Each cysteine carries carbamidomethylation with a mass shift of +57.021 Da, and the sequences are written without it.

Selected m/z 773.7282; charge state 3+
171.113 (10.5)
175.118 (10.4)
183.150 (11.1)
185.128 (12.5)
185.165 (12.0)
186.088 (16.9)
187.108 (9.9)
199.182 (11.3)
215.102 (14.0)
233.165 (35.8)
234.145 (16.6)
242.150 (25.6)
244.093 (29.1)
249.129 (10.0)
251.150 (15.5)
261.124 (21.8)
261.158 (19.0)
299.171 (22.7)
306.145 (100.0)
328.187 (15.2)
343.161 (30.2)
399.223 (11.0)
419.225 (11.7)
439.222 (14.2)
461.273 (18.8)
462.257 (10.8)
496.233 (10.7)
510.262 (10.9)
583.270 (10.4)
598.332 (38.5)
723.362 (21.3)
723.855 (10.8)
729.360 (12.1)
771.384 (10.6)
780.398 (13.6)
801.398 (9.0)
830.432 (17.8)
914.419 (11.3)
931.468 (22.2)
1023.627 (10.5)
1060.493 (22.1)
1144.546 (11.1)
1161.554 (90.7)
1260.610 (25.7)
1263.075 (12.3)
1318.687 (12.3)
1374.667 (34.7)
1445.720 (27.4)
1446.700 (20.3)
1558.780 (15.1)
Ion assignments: 234.145 y2 +SK; 461.273 y4 +NL; 598.332 y5 +H; 729.360 y6 +M; 830.432 y7 +T; 931.468 y8 +T; 1060.493 y9 +E; 1161.554 y10 +T; 1260.610 y11 +V; 1374.667 y12 +N; 1445.720 y13 +A; 723.362 y13++; 1558.780 y14 +L; 306.145 b3 +SAF; 419.225 b4 +L; 1144.546 y10-NH3; 771.384 y14-NH3++; 185.128 int LA; 186.088 int AN; 187.108 int DV-CO; 215.102 int DV; 233.165 int FL-CO; 242.150 int LQ; 244.093 int QD; 261.158 int FL; 299.171 int LAN; 328.187 int DVL; 343.161 int QDV; 399.223 int DVLA; 496.233 int MHNL
First choice: SAFLQDVLANVTETTMHNLSK
Probability correct: 0.99
Chemical formula: C100H163N27O34S
Matched intensity: 75%
Cleavages seen: 14 of 20
Taxon: Cupriavidus metallidurans
Measured neutral mass: 2318.163 Da
Order not fixed by the main ion series: S1-F3, Q5-V7, N18-L19, S20-K21

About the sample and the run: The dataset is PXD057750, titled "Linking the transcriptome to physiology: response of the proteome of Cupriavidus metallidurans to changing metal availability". The specimen is from Cupriavidus metallidurans CH34. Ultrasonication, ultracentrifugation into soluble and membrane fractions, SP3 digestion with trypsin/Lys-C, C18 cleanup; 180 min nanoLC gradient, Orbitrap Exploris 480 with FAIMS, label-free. Sample conditions: medium: Tris-buffered mineral salt medium with sodium gluconate. Digestion enzyme: trypsin. Instrument: Orbitrap Exploris 480; fragmentation: HCD.